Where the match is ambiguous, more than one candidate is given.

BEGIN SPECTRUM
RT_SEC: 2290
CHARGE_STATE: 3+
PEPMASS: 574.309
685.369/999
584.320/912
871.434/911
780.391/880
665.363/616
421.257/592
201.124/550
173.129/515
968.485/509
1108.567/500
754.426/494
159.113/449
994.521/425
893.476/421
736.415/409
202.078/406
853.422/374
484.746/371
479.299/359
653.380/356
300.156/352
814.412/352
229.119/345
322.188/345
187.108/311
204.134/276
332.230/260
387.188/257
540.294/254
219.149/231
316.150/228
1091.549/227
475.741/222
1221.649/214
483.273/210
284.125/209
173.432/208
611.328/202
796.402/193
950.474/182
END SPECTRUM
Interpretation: LSVEALNTLDGEFKGK
Assignment confidence: confident, 99%
Modified residues: none
Molecular formula: C76H125N19O26
Calculated mass: 1719.9043 Da
Bonds covered: 10 of 15
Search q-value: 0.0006
From protein: creatine kinase (ckm2, B5DGP0)
Protein positions: 157-172
Organism: Salmo salar
Neutral mass: 1719.905 Da
Fragment matches: y7 at 780.391, y6 at 665.363, b2 at 201.124, a2 at 173.129, y10 at 1108.567, y9 at 994.521, y8 at 893.476, y4 at 479.299, internal-VEA at 300.156, y2-NH3 at 187.108, y2 at 204.134, y3 at 332.230, internal-SVEA at 387.188, internal-SVE at 316.150, y11 at 1221.649, y11^2 at 611.328
Probable co-eluting peptide: FVVHGLTPGETYVFR (3+, m/z 574.64): y2 at 322.188, y3 at 421.257, b4 at 483.273, b5 at 540.294, y4 at 584.320, b6 at 653.380, y5 at 685.369, b7 at 754.426, y6 at 814.412, y7 at 871.434, y8 at 968.485

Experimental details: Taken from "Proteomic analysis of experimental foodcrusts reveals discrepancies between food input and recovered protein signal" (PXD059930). The peptides result from digestion with trypsin. Mass spectrometer: Orbitrap Fusion. Fragmentation method: HCD.